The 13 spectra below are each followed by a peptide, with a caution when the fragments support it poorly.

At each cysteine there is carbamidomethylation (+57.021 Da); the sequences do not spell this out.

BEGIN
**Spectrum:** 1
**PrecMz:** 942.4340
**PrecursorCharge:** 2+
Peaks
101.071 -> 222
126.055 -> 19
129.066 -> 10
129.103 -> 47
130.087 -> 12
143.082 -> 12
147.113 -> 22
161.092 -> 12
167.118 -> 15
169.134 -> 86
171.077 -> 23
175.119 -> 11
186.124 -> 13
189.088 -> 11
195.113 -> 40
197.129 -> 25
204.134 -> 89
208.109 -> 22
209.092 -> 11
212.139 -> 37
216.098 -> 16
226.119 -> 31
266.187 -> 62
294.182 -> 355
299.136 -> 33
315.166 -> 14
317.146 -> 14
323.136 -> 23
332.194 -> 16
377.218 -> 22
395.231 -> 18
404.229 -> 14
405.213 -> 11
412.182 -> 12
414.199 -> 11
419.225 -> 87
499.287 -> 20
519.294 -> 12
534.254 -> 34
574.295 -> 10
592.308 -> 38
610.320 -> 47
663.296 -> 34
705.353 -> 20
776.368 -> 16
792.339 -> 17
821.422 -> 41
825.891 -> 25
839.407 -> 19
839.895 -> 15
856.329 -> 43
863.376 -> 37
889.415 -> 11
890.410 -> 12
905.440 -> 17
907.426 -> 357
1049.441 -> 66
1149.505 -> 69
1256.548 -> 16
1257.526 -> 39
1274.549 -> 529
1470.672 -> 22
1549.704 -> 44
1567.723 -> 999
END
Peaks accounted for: y1+ at 147.113; y2+ at 204.134; y3+ at 332.194; y4+ at 419.225; y5+ at 534.254; y6+ at 663.296; y7+ at 792.339; y8+ at 863.376; y10+ at 1049.441; y12+ at 1274.549; y14+ at 1470.672; y15+ at 1567.723; b2+ at 189.088; b3+ at 317.146; b4+ at 414.199; b6+ at 610.320; y1-H2O+ at 129.103; y1-NH3+ at 130.087; y2-H2O+ at 186.124; y3-NH3+ at 315.166; y12-H2O+ at 1256.548; y12-NH3+ at 1257.526; y15-H2O+ at 1549.704; b2-H2O+ at 171.077; b3-H2O+ at 299.136; b6-H2O+ at 592.308; a2+ at 161.092; internal PP-CO at 167.118; internal PV-CO at 169.134; internal PP at 195.113; internal PV at 197.129; internal SQ at 216.098; internal QP at 226.119; internal PPV at 294.182; internal PQGE at 412.182; internal PPVPQ at 519.294; Q immonium at 101.071
Best match: TSQPPVPQGEAEEDSQGK (99%)
Theoretical neutral mass: 1882.8545 Da
Precursor mass error: -0.5 ppm
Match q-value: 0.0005
Protein: General transcription factor 3C polypeptide 1 (GTF3C1, Q12789)
Location: 725-742
Organism: Homo sapiens
Stretches of unproven order: T1-S2, P5-V6, P7-Q8, G9-E10

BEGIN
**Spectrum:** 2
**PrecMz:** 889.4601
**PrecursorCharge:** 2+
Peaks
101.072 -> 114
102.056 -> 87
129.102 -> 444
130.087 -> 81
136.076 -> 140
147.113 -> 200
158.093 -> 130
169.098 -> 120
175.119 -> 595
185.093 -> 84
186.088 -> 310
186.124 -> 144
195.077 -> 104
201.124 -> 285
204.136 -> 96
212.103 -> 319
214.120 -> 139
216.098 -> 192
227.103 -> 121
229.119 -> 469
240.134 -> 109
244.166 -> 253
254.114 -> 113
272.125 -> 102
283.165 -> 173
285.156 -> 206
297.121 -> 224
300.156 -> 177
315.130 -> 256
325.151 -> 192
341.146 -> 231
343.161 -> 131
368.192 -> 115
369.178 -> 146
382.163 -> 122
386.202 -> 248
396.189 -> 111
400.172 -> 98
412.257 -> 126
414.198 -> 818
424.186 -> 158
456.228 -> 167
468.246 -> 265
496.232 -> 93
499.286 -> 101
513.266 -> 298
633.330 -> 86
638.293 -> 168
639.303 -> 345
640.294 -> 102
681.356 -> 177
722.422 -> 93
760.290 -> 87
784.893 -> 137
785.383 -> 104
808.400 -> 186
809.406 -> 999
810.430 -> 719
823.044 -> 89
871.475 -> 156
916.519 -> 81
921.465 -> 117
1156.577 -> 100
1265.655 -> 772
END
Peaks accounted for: y1+ at 147.113; y2+ at 244.166; y4+ at 412.257; y5+ at 499.286; y8+ at 810.430; y12+ at 1265.655; y12++ at 633.330; b2+ at 229.119; b3+ at 300.156; b4+ at 414.198; b5+ at 513.266; y1-H2O+ at 129.102; y1-NH3+ at 130.087; y9-NH3+ at 921.465; b4-H2O+ at 396.189; a2+ at 201.124; a4+ at 386.202; internal ANV at 285.156; internal EAN-H2O at 297.121; internal EAN at 315.130; internal QPD at 341.146; internal PMVQ at 456.228; Q immonium at 101.072; E immonium at 102.056
Best match: VEANVPMVQPDVSPAPK (99%)
Theoretical neutral mass: 1776.9080 Da
Precursor mass error: -1.3 ppm
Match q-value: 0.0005
Protein: NHS-like protein 1 (NHSL1, Q5SYE7)
Location: 1280-1296
Organism: Homo sapiens
Stretches of unproven order: V1-E2, P6-Q9, P10-V12, P14-A15

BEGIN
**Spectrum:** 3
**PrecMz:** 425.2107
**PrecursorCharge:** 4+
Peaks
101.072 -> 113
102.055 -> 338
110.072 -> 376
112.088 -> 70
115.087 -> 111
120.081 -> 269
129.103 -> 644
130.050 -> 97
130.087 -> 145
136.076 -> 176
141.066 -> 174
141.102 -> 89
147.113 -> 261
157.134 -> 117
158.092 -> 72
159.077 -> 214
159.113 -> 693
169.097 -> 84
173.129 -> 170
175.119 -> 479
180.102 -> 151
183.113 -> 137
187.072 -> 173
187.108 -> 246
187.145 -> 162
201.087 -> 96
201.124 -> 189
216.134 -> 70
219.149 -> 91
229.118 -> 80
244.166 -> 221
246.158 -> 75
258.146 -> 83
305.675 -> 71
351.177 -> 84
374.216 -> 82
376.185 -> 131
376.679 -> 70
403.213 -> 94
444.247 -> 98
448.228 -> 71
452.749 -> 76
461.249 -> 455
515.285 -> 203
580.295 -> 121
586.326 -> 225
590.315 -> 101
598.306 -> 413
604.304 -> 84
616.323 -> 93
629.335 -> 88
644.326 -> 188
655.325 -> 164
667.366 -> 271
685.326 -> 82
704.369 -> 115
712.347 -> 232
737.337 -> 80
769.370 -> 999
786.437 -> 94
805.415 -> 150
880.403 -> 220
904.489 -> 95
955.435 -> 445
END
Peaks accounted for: y1+ at 175.119; y2+ at 246.158; y3+ at 374.216; y4+ at 461.249; y5+ at 598.306; y6+ at 655.325; y7+ at 712.347; y8+ at 769.370; y10+ at 955.435; b2+ at 216.134; b4+ at 444.247; b5+ at 515.285; b5++ at 258.146; b6+ at 644.326; y1-NH3+ at 158.092; y5-H2O+ at 580.295; y8-H2O++ at 376.185; y8-NH3++ at 376.679; y9-H2O+ at 880.403; internal GE-CO at 159.077; internal GE at 187.072; internal AE at 201.087; internal DL-CO at 201.124; internal DL at 229.118; Q immonium at 101.072; E immonium at 102.055; H immonium at 110.072; R-NH3 immonium at 112.088
Best match: SKDLAEVGEGGGHSQAR (98%)
Theoretical neutral mass: 1696.8129 Da
Precursor mass error: +0.5 ppm
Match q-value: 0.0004
Protein: 182 kDa tankyrase-1-binding protein (TNKS1BP1, Q9C0C2)
Location: 1235-1251
Organism: Homo sapiens
Stretches of unproven order: S1-K2, D3-L4, G8-E9

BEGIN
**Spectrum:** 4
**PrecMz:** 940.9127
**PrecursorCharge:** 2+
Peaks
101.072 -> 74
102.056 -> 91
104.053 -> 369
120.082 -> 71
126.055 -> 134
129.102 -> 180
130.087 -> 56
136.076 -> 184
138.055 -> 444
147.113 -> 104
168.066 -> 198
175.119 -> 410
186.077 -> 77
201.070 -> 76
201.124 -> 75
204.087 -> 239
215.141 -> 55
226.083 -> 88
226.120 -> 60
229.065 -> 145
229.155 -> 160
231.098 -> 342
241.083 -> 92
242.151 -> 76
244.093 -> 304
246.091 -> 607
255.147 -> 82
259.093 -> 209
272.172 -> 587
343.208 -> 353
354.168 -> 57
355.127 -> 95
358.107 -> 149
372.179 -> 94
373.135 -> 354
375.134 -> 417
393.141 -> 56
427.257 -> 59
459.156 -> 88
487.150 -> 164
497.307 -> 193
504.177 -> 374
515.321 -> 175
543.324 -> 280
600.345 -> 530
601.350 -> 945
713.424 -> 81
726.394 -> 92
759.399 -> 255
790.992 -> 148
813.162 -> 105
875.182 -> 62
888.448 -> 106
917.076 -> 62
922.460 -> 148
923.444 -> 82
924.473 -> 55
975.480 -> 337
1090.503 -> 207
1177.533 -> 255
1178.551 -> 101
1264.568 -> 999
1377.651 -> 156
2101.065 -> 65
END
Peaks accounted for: y1+ at 175.119; y2+ at 272.172; y3+ at 343.208; y5+ at 543.324; y7+ at 759.399; y8+ at 888.448; y9+ at 975.480; y10+ at 1090.503; y11+ at 1177.533; y12+ at 1264.568; y13+ at 1377.651; b2+ at 246.091; b3+ at 375.134; b4+ at 504.177; y2-NH3+ at 255.147; b2-NH3+ at 229.065; b3-NH3+ at 358.107; b4-NH3+ at 487.150; internal IS at 201.124; internal NE-H2O at 226.083; internal EE-CO at 231.098; internal EE-H2O at 241.083; internal NE at 244.093; internal EE at 259.093; internal EEI-H2O at 354.168; internal NEE-H2O at 355.127; internal EEI at 372.179; internal NEE at 373.135; E immonium at 102.056; M immonium at 104.053
Best match: MNEEISSDSESESLAPR (99%)
Theoretical neutral mass: 1879.8106 Da
Precursor mass error: +0.2 ppm
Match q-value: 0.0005
Protein: U3 small nucleolar RNA-interacting protein 2 (RRP9, O43818)
Location: 45-61
Organism: Homo sapiens
Stretches of unproven order: M1-N2, S11-E12, S13-L14

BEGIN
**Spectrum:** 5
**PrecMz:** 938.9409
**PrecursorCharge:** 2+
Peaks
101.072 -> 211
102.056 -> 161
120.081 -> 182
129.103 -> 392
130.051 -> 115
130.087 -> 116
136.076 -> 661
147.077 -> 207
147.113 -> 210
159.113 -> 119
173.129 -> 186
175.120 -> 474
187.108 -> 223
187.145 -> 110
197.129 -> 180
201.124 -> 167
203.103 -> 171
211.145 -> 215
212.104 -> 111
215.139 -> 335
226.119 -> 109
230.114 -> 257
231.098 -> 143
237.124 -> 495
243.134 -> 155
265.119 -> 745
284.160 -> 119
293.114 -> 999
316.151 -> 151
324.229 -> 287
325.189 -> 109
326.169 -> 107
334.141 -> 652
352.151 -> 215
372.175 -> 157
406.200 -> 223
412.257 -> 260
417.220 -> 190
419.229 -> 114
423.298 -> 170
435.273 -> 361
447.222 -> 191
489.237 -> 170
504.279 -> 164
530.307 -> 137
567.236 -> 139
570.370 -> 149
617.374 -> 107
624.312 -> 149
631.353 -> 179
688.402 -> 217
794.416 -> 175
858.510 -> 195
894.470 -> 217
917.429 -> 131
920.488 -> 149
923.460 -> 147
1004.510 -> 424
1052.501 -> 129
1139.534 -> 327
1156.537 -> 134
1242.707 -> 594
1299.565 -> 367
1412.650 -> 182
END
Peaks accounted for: y1+ at 175.120; y3+ at 417.220; y4+ at 530.307; y5+ at 631.353; y6+ at 794.416; y7+ at 923.460; y8+ at 1052.501; y9+ at 1139.534; y10+ at 1299.565; y11+ at 1412.650; b2+ at 265.119; b3+ at 352.151; b3-H2O+ at 334.141; b4-H2O+ at 447.222; a2+ at 237.124; Q immonium at 101.072; E immonium at 102.056; Y immonium at 136.076
Best match: TYSILCSEEYTIQNR (99%)
Theoretical neutral mass: 1875.8673 Da
Precursor mass error: -0.0 ppm
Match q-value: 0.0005
Protein: Cohesin subunit SA-1 (STAG1, Q8WVM7)
Location: 639-653
Organism: Homo sapiens
Stretches of unproven order: T1-Y2, Q13-N14

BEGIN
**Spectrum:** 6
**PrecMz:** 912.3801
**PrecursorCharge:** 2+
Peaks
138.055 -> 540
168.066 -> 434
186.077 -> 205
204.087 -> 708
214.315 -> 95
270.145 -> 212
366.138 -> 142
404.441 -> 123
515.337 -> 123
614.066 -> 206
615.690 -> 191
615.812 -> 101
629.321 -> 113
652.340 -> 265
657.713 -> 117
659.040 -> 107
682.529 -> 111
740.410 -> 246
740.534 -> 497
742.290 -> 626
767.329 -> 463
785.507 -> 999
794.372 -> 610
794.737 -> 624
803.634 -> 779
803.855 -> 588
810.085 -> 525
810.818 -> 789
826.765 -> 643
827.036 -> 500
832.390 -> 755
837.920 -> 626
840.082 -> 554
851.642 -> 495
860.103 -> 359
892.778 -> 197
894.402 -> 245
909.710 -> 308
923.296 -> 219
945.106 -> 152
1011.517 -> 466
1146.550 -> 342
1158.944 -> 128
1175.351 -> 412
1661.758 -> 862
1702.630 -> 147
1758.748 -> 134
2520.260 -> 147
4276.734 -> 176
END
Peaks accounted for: y9+ at 832.390
Best match: (ac)-M(ox)ERDGCAGGGSRGGEGGR (60%) or something else (40%)

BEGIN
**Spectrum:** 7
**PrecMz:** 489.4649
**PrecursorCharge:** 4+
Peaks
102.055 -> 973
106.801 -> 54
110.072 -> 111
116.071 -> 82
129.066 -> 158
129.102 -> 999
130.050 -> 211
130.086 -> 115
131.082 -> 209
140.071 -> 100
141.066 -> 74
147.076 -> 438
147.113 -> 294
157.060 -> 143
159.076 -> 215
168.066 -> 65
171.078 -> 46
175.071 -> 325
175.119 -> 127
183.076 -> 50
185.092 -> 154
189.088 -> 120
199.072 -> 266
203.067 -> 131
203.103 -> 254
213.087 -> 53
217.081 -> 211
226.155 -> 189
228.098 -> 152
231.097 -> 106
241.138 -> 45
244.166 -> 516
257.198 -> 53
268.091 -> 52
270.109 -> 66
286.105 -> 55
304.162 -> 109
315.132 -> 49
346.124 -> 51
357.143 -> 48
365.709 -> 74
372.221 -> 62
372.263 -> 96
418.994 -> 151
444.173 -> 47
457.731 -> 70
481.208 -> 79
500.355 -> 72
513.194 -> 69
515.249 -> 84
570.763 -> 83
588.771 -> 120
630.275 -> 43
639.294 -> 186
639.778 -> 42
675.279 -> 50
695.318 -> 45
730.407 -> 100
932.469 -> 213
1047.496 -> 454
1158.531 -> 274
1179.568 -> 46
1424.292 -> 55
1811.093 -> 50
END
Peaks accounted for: y1+ at 147.113; y2+ at 244.166; y3+ at 372.263; y4+ at 500.355; y6+ at 730.407; y6++ at 365.709; y8+ at 932.469; y9+ at 1047.496; y10++ at 588.771; y11++ at 639.294; b2+ at 175.071; y1-H2O+ at 129.102; y1-NH3+ at 130.086; y2-H2O+ at 226.155; y8-H2O++ at 457.731; y9-H2O++ at 515.249; y10-H2O+ at 1158.531; b2-H2O+ at 157.060; b3-H2O+ at 228.098; b4-H2O+ at 315.132; b5-H2O+ at 444.173; a2+ at 147.076; internal ESE at 346.124; internal DKK at 372.221; E immonium at 102.055
Best match: SSASESETEDSDDDKKPK (99%)
Theoretical neutral mass: 1953.8287 Da
Precursor mass error: +0.9 ppm
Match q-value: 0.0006
Protein: Chromodomain-helicase-DNA-binding protein 2 (CHD2, O14647)
Location: 1098-1115
Organism: Homo sapiens
Stretches of unproven order: A3-E7, S11-D12

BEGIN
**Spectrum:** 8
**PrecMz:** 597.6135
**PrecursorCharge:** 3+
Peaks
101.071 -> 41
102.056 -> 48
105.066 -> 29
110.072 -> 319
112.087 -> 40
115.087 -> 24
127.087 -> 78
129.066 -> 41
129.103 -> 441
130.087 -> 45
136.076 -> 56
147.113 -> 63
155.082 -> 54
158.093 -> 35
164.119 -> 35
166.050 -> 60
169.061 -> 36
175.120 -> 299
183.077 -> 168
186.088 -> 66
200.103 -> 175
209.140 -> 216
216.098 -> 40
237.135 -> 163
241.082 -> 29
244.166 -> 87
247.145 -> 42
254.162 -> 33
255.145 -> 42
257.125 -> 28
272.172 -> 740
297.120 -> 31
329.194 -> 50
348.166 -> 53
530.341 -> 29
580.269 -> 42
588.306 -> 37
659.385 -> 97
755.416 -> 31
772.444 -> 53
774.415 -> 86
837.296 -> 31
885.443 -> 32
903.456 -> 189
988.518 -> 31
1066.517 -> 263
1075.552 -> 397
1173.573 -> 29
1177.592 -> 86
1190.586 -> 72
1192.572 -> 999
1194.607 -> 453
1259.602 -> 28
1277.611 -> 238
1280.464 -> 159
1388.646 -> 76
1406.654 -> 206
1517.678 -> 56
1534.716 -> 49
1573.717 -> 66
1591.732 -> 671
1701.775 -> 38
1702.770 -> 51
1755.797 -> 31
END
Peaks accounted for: y1+ at 175.120; y2+ at 272.172; y3+ at 329.194; y7+ at 772.444; y9+ at 988.518; y10+ at 1075.552; y11+ at 1190.586; y12+ at 1277.611; y13+ at 1406.654; y14+ at 1534.716; y15+ at 1591.732; b2+ at 200.103; b3+ at 257.125; y1-NH3+ at 158.093; y2-H2O+ at 254.162; y2-NH3+ at 255.145; y7-NH3+ at 755.416; y12-H2O+ at 1259.602; y13-H2O+ at 1388.646; y14-NH3+ at 1517.678; y15-H2O+ at 1573.717; y16-H2O+ at 1701.775; y16-NH3+ at 1702.770; b2-NH3+ at 183.077; internal GP-CO at 127.087; internal GP at 155.082; internal QG at 186.088; Q immonium at 101.071; E immonium at 102.056; R-NH3 immonium at 112.087
Best match: AQGQESDSSETSVRGPR (99%)
Theoretical neutral mass: 1789.8191 Da
Precursor mass error: -0.2 ppm
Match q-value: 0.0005
Protein: Histone-lysine N-methyltransferase 2A (KMT2A, Q03164)
Location: 1051-1067
Organism: Homo sapiens
Stretches of unproven order: A1-Q2, S9-E10, T11-R14

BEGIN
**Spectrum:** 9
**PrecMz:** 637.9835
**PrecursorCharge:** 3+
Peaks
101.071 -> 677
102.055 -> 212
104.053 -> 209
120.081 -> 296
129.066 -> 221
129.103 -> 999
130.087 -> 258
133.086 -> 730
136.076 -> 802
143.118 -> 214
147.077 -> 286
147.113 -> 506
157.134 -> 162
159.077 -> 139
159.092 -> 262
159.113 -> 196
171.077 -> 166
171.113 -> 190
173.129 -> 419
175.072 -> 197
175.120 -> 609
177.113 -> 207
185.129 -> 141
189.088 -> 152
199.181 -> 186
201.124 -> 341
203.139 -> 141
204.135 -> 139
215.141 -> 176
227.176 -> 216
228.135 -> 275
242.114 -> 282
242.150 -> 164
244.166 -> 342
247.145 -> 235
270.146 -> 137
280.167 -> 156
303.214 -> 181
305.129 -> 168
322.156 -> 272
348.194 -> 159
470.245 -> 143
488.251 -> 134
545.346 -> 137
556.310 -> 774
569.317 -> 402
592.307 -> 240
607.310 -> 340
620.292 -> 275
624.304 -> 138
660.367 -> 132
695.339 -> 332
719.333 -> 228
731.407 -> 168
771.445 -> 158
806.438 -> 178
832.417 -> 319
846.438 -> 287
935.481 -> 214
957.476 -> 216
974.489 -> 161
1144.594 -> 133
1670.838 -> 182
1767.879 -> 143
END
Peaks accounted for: y1+ at 175.120; y2+ at 303.214; y4+ at 545.346; y5+ at 660.367; y6+ at 731.407; y7+ at 846.438; y8+ at 974.489; y10+ at 1144.594; y16+ at 1670.838; y17+ at 1767.879; b3+ at 242.114; y8-NH3+ at 957.476; Q immonium at 101.071; E immonium at 102.055
Best match: SGPPEGGSVAVQDADIEKR (99%)
Theoretical neutral mass: 1910.9334 Da
Precursor mass error: -2.5 ppm
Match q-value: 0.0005
Protein: Transcription factor 20 (TCF20, Q9UGU0)
Location: 1390-1408
Organism: Homo sapiens
Stretches of unproven order: S1-G2, P4-V9, A10-V11, I16-E17

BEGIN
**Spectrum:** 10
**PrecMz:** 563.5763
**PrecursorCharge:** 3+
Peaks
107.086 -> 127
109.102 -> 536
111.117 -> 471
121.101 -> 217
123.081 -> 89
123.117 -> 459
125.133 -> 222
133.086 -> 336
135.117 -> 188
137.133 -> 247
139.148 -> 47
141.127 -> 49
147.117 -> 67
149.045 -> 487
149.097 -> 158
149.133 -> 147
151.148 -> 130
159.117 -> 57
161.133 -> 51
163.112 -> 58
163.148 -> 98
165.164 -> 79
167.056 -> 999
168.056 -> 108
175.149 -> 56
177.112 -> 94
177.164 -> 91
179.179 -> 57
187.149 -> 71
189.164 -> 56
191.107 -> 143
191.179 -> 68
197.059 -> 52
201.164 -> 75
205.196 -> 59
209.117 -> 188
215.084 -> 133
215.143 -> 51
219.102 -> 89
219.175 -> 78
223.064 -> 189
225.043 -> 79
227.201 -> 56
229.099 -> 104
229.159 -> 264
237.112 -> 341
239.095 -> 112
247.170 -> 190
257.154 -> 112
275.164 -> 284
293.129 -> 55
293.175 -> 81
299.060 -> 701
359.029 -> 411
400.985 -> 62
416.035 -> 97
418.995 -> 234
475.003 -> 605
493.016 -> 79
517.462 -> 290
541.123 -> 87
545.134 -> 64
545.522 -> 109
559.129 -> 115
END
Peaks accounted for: y3++ at 191.107
Best match: MSFDNNYHGGQGYAK (60%) or something else (40%)

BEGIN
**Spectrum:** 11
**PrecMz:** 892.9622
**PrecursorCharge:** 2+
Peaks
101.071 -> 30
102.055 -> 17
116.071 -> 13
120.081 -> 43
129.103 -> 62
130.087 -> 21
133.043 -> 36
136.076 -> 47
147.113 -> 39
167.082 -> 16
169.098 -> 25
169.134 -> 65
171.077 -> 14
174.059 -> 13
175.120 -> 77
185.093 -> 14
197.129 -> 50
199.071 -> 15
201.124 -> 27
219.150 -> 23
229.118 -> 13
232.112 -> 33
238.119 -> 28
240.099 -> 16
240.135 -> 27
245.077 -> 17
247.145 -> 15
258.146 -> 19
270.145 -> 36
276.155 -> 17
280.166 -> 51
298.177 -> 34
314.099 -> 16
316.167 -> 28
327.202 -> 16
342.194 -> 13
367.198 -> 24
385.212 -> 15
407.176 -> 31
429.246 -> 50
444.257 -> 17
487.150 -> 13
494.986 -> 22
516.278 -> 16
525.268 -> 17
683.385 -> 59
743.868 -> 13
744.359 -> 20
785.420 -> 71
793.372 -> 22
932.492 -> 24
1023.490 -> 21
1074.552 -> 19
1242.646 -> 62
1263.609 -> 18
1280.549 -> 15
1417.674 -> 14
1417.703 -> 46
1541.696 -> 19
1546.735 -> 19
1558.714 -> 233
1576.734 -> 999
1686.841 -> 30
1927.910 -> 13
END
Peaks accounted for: y1+ at 147.113; y4+ at 429.246; y5+ at 516.278; y8+ at 785.420; y9+ at 932.492; y11+ at 1074.552; y13+ at 1242.646; y1-H2O+ at 129.103; y1-NH3+ at 130.087; b3-H2O+ at 238.119; b6-H2O+ at 525.268; F immonium at 120.081
Best match: ASPVTSPAAAFPTASPANK (90%)
Theoretical neutral mass: 1783.9105 Da
Precursor mass error: -0.3 ppm
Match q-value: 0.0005
Protein: Bromodomain adjacent to zinc finger domain protein 2A (BAZ2A, Q9UIF9)
Location: 495-513
Organism: Homo sapiens
Stretches of unproven order: A1-S6, P7-A8, P12-A14, P16-N18

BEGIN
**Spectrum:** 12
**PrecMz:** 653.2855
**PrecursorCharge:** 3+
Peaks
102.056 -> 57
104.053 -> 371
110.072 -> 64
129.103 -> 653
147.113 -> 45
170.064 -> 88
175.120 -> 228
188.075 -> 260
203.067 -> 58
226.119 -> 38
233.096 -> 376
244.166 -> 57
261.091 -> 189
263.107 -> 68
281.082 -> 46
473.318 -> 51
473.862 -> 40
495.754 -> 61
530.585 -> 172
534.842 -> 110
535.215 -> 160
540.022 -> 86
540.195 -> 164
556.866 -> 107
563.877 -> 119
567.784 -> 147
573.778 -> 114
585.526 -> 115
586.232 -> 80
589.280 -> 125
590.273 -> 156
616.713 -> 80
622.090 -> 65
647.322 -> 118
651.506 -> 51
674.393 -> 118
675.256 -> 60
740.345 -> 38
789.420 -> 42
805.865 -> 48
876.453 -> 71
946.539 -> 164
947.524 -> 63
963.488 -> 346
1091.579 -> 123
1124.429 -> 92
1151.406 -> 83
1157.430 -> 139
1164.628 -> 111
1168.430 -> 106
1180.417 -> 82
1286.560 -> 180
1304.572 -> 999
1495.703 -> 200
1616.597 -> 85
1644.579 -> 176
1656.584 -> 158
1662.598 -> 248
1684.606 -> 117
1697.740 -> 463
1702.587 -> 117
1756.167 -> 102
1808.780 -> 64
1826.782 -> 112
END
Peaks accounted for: y1+ at 175.120; y4+ at 473.318; y6+ at 674.393; y7+ at 789.420; y8+ at 876.453; y9+ at 963.488; y10+ at 1091.579; y12++ at 647.322; y14+ at 1495.703; y15++ at 805.865; y16+ at 1697.740; y17+ at 1826.782; b2+ at 261.091; y17-H2O+ at 1808.780; b11-H2O+ at 1151.406; a2+ at 233.096; E immonium at 102.056; M immonium at 104.053
Best match: MESDSDSDKSSDNSGLKR (99%)
Theoretical neutral mass: 1956.8331 Da
Precursor mass error: +0.8 ppm
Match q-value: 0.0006
Protein: Hepatoma-derived growth factor-related protein 2 (HDGFL2, Q7Z4V5)
Location: 140-157
Organism: Homo sapiens
Stretches of unproven order: S5-D6, S7-D8, N13-S14, G15-K17

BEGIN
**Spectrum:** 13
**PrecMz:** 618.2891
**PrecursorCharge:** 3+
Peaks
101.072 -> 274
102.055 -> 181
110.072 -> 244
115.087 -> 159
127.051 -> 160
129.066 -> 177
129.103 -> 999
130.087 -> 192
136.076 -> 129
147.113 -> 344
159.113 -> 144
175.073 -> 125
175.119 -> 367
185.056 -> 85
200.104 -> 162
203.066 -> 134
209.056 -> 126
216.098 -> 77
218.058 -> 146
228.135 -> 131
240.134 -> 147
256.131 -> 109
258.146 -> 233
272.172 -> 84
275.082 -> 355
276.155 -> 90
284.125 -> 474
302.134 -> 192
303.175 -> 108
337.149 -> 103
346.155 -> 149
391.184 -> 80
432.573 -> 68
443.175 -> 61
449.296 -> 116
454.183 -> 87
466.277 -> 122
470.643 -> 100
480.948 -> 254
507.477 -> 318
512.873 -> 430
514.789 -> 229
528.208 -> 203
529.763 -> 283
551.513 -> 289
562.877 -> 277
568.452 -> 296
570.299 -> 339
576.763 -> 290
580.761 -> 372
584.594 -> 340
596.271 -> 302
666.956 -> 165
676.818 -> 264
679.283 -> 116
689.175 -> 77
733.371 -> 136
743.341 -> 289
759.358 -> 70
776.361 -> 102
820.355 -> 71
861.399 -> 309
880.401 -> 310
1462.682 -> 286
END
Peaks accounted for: y1+ at 175.119; y3+ at 303.175; y7+ at 743.341; y8+ at 880.401; y13++ at 676.818; y15++ at 776.361; b2+ at 203.066; b3+ at 302.134; y14-H2O+ at 1462.682; b2-H2O+ at 185.056; b3-H2O+ at 284.125; a2+ at 175.073; internal SVA-H2O at 240.134; internal SVA at 258.146; Q immonium at 101.072; E immonium at 102.055; H immonium at 110.072
Best match: DSVAQGTTNVHSSEHAGR (90%)
Theoretical neutral mass: 1851.8460 Da
Precursor mass error: -0.3 ppm
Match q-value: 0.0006
Protein: Proliferation marker protein Ki-67 (MKI67, P46013)
Location: 173-190
Organism: Homo sapiens
Stretches of unproven order: D1-S2, A4-Q5, G6-V10, S12-H15, A16-G17

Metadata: Sample source (organism): Homo sapiens. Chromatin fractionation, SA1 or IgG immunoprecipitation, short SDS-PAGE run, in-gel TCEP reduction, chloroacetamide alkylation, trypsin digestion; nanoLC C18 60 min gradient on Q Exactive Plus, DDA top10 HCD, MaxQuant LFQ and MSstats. The digesting enzyme was trypsin. Multiply charged fragments may be listed at their singly charged m/z, since the data were charge-deconvoluted.